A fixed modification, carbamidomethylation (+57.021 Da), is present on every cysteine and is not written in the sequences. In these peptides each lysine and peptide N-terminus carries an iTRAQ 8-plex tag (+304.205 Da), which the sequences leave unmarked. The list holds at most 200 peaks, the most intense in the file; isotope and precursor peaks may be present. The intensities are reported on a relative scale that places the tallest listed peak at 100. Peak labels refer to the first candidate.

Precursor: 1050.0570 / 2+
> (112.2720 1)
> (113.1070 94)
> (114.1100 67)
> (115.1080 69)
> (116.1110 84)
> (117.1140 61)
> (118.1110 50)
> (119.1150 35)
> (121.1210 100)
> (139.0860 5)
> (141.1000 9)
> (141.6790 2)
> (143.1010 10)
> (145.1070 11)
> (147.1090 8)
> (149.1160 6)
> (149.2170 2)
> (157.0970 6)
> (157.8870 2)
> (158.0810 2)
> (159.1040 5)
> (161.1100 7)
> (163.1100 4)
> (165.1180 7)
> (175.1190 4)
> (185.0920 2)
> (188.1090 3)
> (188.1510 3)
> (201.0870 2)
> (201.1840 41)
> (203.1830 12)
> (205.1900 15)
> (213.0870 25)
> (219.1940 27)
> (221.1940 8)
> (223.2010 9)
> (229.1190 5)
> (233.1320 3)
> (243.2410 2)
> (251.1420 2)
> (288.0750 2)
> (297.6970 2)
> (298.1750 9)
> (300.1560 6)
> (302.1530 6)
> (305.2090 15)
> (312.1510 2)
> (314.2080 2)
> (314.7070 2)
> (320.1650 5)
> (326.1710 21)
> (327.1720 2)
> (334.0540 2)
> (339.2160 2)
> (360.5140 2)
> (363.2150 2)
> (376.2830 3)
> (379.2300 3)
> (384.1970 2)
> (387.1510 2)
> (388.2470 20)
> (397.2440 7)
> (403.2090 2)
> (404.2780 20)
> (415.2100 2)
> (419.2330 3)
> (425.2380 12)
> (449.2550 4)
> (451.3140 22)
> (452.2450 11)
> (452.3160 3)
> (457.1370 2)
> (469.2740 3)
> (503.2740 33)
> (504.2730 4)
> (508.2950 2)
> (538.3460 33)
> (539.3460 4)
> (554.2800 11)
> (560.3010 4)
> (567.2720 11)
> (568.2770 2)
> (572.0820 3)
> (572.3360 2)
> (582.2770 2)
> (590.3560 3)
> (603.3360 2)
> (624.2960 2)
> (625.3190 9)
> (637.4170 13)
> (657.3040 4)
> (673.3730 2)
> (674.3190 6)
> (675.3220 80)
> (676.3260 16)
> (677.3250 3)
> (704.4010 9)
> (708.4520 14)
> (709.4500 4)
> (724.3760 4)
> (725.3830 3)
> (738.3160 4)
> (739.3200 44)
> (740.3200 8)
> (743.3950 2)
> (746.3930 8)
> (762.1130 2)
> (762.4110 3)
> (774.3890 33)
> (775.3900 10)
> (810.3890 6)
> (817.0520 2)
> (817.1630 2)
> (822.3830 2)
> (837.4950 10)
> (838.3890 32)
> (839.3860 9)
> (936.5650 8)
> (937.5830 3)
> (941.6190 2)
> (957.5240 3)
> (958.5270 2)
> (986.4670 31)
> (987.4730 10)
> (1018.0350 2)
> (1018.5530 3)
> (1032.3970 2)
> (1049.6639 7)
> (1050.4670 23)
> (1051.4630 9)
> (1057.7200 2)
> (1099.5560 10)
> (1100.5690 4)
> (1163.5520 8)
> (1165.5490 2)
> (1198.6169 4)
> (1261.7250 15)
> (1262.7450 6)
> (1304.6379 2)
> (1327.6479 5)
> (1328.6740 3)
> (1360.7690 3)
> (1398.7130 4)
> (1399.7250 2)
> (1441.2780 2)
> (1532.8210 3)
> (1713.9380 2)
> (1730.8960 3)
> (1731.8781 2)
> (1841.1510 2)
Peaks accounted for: y1 451.3140, y2 538.3460, y3 637.4170, y4 708.4520, y5 837.4950, y6 936.5650, y9 1261.7250, b1 452.2450, b2 567.2720, b3 624.2960, b4 739.3200, b5 838.3890, b8 1163.5520, b2-CH4SO 503.2740, b4-CH4SO 675.3220, b5-CH4SO 774.3890, b7-CH4SO 986.4670, b8-CH4SO 1099.5560, b9-CH4SO 1198.6169, a5 810.3890, VQ(+0.98)A internal 300.1560, PDI internal 326.1710, DGDV internal 387.1510, VPDI internal 425.2380, PDIVQ(+0.98) internal 554.2800, PDIVQ(+0.98)A internal 625.3190, cleaved tag 305.2090, reporter 113.1070, reporter 114.1100, reporter 115.1080, reporter 116.1110, reporter 117.1140, reporter 118.1110, reporter 119.1150, reporter 121.1210, PDI internal M+1 327.1720, y1 M+1 452.3160, b2-CH4SO M+1 504.2730, y2 M+1 539.3460, b2 M+1 568.2770, b4-CH4SO M+1 676.3260, b4-CH4SO M+2 677.3250, y4 M+1 709.4500, b4 M+1 740.3200, b5-CH4SO M+1 775.3900, b5 M+1 839.3860, b7-CH4SO M+1 987.4730, b8-CH4SO M+1 1100.5690
Sequence: M(+15.99)DGDVPDIVQ(+0.98)AVSK (99%)
Precursor mass error: -4.0 ppm; Explained intensity: 69%; Bonds covered: 11 of 13; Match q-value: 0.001; Protein's organism: Phaeodactylum tricornutum; Observed mass: 2098.099 Da; Residues whose order the peaks leave open: P6-I8

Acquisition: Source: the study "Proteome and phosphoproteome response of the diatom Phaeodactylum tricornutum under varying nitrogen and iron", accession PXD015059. The specimen is from Phaeodactylum tricornutum. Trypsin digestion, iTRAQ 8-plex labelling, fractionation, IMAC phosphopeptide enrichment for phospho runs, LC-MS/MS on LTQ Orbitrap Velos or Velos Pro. The protein sample was treated with trypsin for digestion. Instrument | LTQ Orbitrap Velos.